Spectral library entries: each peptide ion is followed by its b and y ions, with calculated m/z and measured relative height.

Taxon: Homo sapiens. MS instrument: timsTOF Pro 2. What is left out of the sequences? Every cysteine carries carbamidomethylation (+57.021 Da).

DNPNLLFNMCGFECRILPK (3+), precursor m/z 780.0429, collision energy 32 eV
| 1055.026 | 1000 | (y17^2)
| 705.838 | 751 | (y11^2)
| 554.257 | 700 | (b5)
| 949.478 | 695 | (y15^2)
| 560.303 | 635 | (y9^2)
| 892.936 | 631 | (y14^2)
| 836.394 | 580 | (y13^2)
| 1006.499 | 575 | (y16^2)
| 441.173 | 520 | (b4)
| 762.860 | 442 | (y12^2)
| 991.440 | 408 | (b16^2)
| 230.077 | 391 | (b2)
| 1119.598 | 356 | (y9)
| 531.792 | 352 | (y8^2)
| 667.341 | 296 | (b6)
| 928.452 | 266 | (b8)
| 786.465 | 258 | (y6)
| 1410.669 | 219 | (y11)
| 1219.523 | 56 | (b10)

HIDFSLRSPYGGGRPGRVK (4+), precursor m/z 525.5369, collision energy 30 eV
| 366.177 | 1000 | (b3)
| 478.751 | 911 | (b8^2)
| 615.839 | 903 | (y12^2)
| 556.357 | 798 | (y5)
| 849.429 | 798 | (b16^2)
| 572.323 | 769 | (y11^2)
| 600.278 | 716 | (b5)
| 1053.548 | 672 | (b9)
| 251.150 | 642 | (b2)
| 694.341 | 478 | (b13^2)
| 867.482 | 418 | (y16^2)

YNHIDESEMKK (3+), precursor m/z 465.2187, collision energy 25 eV
| 311.665 | 1000 | (y5^2)
| 622.323 | 989 | (y5)
| 558.771 | 960 | (y9^2)
| 415.172 | 858 | (b3)
| 430.183 | 756 | (b7^2)
| 535.291 | 670 | (y4)
| 615.793 | 648 | (y10^2)
| 643.283 | 494 | (b5)
| 866.392 | 494 | (y7)
| 979.477 | 455 | (y8)
| 433.700 | 398 | (y7^2)
| 490.242 | 392 | (y8^2)
| 772.326 | 352 | (b6)
| 406.248 | 301 | (y3)
| 528.257 | 295 | (b4)
| 859.358 | 273 | (b7)
| 751.365 | 125 | (y6)

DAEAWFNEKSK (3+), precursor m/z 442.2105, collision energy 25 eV
| 469.740 | 1000 | (y7^2)
| 752.394 | 838 | (y6)
| 316.114 | 777 | (b3)
| 362.240 | 716 | (y3)
| 605.325 | 595 | (y5)
| 938.473 | 473 | (y7)
| 234.145 | 459 | (y2)

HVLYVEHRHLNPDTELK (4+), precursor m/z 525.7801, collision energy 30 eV
| 680.360 | 1000 | (y11^2)
| 350.219 | 880 | (b3)
| 513.282 | 872 | (b4)
| 794.416 | 744 | (y13^2)
| 702.367 | 720 | (y6)
| 605.314 | 632 | (y5)
| 586.310 | 576 | (b9^2)
| 1034.553 | 440 | (b8)
| 612.350 | 408 | (b5)